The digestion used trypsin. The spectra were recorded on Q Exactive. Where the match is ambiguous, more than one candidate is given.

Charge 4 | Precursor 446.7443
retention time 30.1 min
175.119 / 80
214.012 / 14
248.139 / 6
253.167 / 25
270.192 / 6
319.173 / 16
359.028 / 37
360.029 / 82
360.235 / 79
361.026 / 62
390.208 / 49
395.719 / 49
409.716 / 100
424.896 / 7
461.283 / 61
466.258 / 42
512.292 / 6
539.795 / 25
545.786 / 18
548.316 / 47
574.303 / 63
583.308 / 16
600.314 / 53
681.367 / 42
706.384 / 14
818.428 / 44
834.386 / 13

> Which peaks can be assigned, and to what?
175.12 [y1] | 360.24 [y3] | 461.28 [y4] | 548.32 [y5] | 706.38 [y7] | 270.19 [b2] | 681.37 [b6] | 818.43 [b7] | 409.72 [b7(2+)] | 466.26 [b8(2+)] | 539.80 [b9(2+)] | 583.31 [b10(2+)] | 253.17 [b2-17] | 574.30 [b10-18(2+)]

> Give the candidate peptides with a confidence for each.
* IRPGQEHIFSASTGKR (very high, 99%)

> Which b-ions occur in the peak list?
b2, b6, b7, b8, b9 and b10.

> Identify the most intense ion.
m/z 409.716 is identified as b7(2+), representing the first 7 residues (IRPGQEH), charge 2+.

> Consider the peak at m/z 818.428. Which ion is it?
Assignment for m/z 818.428: b7, i.e. the first 7 residues (IRPGQEH), charge 1+.